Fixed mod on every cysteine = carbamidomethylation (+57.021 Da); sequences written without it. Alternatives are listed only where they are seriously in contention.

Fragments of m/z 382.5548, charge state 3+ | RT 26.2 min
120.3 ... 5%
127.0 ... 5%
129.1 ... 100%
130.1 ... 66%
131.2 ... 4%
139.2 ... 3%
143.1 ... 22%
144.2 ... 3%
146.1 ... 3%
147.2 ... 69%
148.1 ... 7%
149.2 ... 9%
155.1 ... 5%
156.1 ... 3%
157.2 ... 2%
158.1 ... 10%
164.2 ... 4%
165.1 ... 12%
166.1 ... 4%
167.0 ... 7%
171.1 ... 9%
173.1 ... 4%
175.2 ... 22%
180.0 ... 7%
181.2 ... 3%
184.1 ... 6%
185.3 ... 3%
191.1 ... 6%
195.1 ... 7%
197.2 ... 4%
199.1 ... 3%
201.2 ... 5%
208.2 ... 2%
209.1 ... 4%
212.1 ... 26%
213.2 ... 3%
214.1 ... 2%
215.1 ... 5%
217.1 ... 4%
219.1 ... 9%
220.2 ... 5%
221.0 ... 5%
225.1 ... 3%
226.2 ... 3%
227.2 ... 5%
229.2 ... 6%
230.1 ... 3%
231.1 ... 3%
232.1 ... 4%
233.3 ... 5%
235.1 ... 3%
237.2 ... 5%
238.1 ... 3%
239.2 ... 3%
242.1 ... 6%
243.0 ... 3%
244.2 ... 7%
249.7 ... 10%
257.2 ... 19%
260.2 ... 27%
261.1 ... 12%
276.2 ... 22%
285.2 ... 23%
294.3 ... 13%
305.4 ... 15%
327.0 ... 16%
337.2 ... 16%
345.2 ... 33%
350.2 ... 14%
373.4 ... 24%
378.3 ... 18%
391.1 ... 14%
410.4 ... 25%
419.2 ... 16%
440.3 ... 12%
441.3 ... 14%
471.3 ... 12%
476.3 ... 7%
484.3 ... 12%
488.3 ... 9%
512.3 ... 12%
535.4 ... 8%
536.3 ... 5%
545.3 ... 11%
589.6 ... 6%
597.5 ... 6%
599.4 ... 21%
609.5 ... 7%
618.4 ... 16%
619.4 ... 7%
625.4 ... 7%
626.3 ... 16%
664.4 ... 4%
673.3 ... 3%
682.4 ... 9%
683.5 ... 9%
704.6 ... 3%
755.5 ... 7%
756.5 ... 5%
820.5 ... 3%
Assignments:
129.1 y1-H2O
143.1 a2
147.2 y1
171.1 b2
257.2 y2-H2O
327.0 b4
410.4 y6++
488.3 y8++
535.4 y4
682.4 y5
Candidate: VAGVHFLM[+15.9949]KK
Chance of being right: 95%
Theoretical neutral mass: 1144.6427 Da | Error: -0.1 ppm | Bonds covered: 5 of 9 | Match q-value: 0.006 | From protein: Dihydrolipoyl dehydrogenase (lpd, I7FX95) | Protein positions: 94-103

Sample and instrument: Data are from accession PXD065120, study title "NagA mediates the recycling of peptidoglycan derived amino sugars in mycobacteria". Taxonomy: Mycolicibacterium smegmatis. Sample details: material: whole cells; medium: Middlebrook 7H9; time: mid-exponential phase (OD600 0.8); genotype: wild type. The proteins underwent trypsin digestion. The data come from Orbitrap Fusion. Fragment masses are of low resolution, good to about 0.5 m/z.